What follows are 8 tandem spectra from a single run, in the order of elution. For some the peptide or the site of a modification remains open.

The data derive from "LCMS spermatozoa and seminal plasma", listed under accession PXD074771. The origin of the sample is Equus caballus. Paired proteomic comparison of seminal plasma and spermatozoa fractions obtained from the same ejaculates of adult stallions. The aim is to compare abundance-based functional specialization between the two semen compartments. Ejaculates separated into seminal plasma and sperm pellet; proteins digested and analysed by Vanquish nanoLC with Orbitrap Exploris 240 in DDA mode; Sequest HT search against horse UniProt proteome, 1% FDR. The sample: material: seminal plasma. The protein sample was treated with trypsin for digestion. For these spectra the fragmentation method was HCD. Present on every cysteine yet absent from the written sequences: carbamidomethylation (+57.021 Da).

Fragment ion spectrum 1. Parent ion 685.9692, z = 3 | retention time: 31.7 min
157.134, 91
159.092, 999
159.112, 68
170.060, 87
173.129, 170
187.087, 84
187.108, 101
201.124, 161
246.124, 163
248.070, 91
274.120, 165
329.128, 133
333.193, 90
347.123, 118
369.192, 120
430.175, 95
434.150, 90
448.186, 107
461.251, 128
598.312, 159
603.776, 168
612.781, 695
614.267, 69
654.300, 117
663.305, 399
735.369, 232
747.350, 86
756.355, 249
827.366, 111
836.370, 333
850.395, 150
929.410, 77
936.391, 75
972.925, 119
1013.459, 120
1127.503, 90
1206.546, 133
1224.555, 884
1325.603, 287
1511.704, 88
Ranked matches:
1. LAYSDDGEHWTVYQDEK, possible
Fragment assignments:
y15^2+: 936.391
y3-H2O^2+: 187.087
a2: 157.134
imm. W: 159.092
Looks chimeric with: ISWCSVTPNYDHHGAWK (3+), giving b2 201.124, y2 333.193, y4 461.251, y5 598.312, y6 735.369, y7 850.395, y8 1013.459, y9 1127.503, y10 1224.555, y11 1325.603, y13 1511.704

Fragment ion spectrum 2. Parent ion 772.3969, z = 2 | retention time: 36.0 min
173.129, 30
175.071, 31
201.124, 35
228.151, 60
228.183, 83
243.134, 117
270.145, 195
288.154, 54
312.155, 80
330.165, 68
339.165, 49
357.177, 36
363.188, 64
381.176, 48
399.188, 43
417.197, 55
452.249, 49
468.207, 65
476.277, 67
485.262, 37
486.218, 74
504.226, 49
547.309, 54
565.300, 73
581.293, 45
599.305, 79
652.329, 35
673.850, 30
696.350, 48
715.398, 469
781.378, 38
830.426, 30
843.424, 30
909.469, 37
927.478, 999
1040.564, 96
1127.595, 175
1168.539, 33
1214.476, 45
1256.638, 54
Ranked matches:
1. SSLESLPDPAALSEK, confident
Molecular formula: C66H110N16O26 | Intensity explained: 81% | Bond coverage: 9 of 14 | Order not fixed by the main ion series: P9-A10, A11-L12, S13-K15
Fragment assignments:
y3: 363.188
y5: 547.309
y7: 715.398
y8: 830.426
y9: 927.478
y10: 1040.564
y11: 1127.595
y12: 1256.638
b2: 175.071
b3: 288.154
b4: 417.197
b5: 504.226
y9-H2O: 909.469
b3-H2O: 270.145
b4-H2O: 399.188
b5-H2O: 486.218
b6-H2O: 599.305
b7-H2O: 696.350
SL-CO internal: 173.129
SL internal: 201.124
LE internal: 243.134
SLE-H2O internal: 312.155
SLE internal: 330.165
PDPA internal: 381.176
PDPAAL internal: 565.300

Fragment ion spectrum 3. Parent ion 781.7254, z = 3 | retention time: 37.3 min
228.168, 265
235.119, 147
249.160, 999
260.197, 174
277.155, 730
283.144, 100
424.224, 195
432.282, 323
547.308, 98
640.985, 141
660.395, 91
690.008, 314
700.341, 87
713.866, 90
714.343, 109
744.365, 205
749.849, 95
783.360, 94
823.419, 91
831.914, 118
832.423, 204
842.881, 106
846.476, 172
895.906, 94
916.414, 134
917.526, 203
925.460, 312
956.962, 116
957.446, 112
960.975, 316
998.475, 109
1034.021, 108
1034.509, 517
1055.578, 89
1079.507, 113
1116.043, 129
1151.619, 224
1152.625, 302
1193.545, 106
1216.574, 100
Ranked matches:
1. IYFAGEHTCLPHAWIDTAIK, confident
Molecular formula: C109H159N27O29S | Intensity explained: 47% | Bond coverage: 9 of 19 | Order not fixed by the main ion series: I1-Y2, A4-E6, H7-L10, P11-A13, T17-A18, I19-K20
Fragment assignments:
y2: 260.197
y4: 432.282
y5: 547.308
y6: 660.395
y7: 846.476
y10: 1151.619
y14^2+: 831.914
y18^2+: 1034.021
b2: 277.155
b3: 424.224
y14-NH3^2+: 823.419
a2: 249.160
PH internal: 235.119
y10 M+1: 1152.625

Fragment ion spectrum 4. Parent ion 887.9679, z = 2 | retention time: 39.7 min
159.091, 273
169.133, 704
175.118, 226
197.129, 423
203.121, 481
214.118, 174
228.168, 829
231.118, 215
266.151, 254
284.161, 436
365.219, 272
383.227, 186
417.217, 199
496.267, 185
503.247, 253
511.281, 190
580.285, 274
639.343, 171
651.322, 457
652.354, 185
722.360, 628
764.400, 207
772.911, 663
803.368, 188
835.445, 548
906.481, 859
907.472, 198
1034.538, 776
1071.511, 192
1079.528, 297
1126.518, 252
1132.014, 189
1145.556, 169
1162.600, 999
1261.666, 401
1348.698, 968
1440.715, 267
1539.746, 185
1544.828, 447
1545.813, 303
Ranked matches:
1. MVPVSVQQALAAYNQR, confident
Molecular formula: C77H127N23O23S | Intensity explained: 70% | Bond coverage: 12 of 15 | Order not fixed by the main ion series: M1-V2, P3-V4, N14-Q15
Fragment assignments:
y1: 175.118
y3: 417.217
y4: 580.285
y5: 651.322
y6: 722.360
y7: 835.445
y8: 906.481
y9: 1034.538
y10: 1162.600
y11: 1261.666
y12: 1348.698
y14: 1544.828
y14^2+: 772.911
b2: 231.118
y14-NH3^2+: 764.400
a2: 203.121
VP-CO internal: 169.133
VP internal: 197.129
PVS-H2O internal: 266.151
PVS internal: 284.161
VPVS internal: 383.227
PVSVQQ internal: 639.343

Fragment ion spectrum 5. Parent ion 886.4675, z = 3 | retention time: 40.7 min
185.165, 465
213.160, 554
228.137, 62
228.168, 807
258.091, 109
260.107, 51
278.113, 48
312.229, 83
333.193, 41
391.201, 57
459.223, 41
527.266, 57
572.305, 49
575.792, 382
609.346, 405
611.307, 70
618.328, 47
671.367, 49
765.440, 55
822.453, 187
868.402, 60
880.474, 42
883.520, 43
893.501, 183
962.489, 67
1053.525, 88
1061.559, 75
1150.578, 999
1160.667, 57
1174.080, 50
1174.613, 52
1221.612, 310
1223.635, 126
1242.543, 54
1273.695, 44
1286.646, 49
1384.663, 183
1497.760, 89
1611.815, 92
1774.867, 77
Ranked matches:
1. IVVSSGLNIYNLYAPCAGGVPSHLR, confident
Molecular formula: C119H189N33O34S | Intensity explained: 72% | Bond coverage: 13 of 24 | Order not fixed by the main ion series: I1-V2, S4-I9, G19-V20, P21-R25
Fragment assignments:
y5: 609.346
y7: 765.440
y8: 822.453
y9: 893.501
y10: 1053.525
y10^2+: 527.266
y11: 1150.578
y11^2+: 575.792
y12: 1221.612
y12^2+: 611.307
y13: 1384.663
y14: 1497.760
y15: 1611.815
y16: 1774.867
b2: 213.160
b3: 312.229
b9: 883.520
b12: 1273.695
a2: 185.165
p-H2O^3+: 880.474
PC internal: 258.091
YN internal: 278.113

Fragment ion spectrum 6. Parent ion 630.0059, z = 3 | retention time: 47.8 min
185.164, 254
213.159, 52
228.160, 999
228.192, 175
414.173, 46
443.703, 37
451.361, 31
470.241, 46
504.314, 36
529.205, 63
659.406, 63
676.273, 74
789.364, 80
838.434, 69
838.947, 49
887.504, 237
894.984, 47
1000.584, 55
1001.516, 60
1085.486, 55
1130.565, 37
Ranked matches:
1. VLDFEHFLPMLQTVAK, probable
Molecular formula: C89H138N20O23S | Intensity explained: 37% | Bond coverage: 5 of 15 | Order not fixed by the main ion series: D3-F7, P9-M10, L11-K16
Fragment assignments:
y6: 659.406
y8: 887.504
y9: 1000.584
y14^2+: 838.434
y15^2+: 894.984
b2: 213.159
b8: 1001.516
a2: 185.164
PMLQ internal: 470.241
DFEH internal: 529.205

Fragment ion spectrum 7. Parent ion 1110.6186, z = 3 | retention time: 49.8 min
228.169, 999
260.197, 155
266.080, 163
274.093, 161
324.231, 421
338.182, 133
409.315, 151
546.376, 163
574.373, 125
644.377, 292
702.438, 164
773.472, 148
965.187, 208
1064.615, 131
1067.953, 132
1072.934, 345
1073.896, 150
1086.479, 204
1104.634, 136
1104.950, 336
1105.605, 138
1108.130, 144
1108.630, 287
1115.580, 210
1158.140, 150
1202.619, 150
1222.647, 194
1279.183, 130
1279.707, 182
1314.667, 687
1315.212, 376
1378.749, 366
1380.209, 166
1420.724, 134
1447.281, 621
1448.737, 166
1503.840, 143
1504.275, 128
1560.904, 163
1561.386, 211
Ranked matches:
1. IPLIHQALELSQRPISLFASPWTSPTWLK, probable
Molecular formula: C158H245N39O40 | Intensity explained: 49% | Bond coverage: 12 of 28 | Order not fixed by the main ion series: I1-L3, L10-L17, F18-A19, P21-S24, P25-W27, L28-K29
Fragment assignments:
y2: 260.197
y5: 644.377
y9: 1115.580
y10: 1202.619
y12: 1420.724
y20^2+: 1158.140
y21^2+: 1222.647
y22^2+: 1279.183
y24^2+: 1378.749
y25^2+: 1447.281
y26^2+: 1503.840
b3: 324.231
b5: 574.373
b6: 702.438
b7: 773.472
b19^2+: 1064.615
b20^2+: 1108.130
a5: 546.376
p-H2O^3+: 1104.634
p-NH3^3+: 1104.950
b20^2+ M+1: 1108.630

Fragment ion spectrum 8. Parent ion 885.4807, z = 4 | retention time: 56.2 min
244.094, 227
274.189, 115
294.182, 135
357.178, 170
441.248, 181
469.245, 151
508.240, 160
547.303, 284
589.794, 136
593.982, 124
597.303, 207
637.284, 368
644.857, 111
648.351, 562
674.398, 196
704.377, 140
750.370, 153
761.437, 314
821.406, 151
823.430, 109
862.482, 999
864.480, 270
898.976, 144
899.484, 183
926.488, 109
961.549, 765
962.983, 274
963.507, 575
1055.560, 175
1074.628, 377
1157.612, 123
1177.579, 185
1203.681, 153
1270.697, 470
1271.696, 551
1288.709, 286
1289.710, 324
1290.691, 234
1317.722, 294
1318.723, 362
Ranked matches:
1. EPLFQPQVHVLPPPSEELALNELVTLTCLVR, probable
Molecular formula: C161H260N40O47S | Intensity explained: 70% | Bond coverage: 10 of 30 | Order not fixed by the main ion series: E1-L11, P12-L20, C28-L29, V30-R31
Fragment assignments:
y2: 274.189
y4: 547.303
y5: 648.351
y6: 761.437
y7: 862.482
y8: 961.549
y9: 1074.628
y10: 1203.681
y11: 1317.722
b11: 1288.709
b11^2+: 644.857
b4-H2O: 469.245
b5-H2O: 597.303
b10-H2O: 1157.612
b11-H2O: 1270.697
NE internal: 244.094
LNE internal: 357.178
PPPSE internal: 508.240
PPPSEE internal: 637.284
PQVHVL internal: 674.398
b11-H2O M+1: 1271.696
b11 M+1: 1289.710
y11 M+1: 1318.723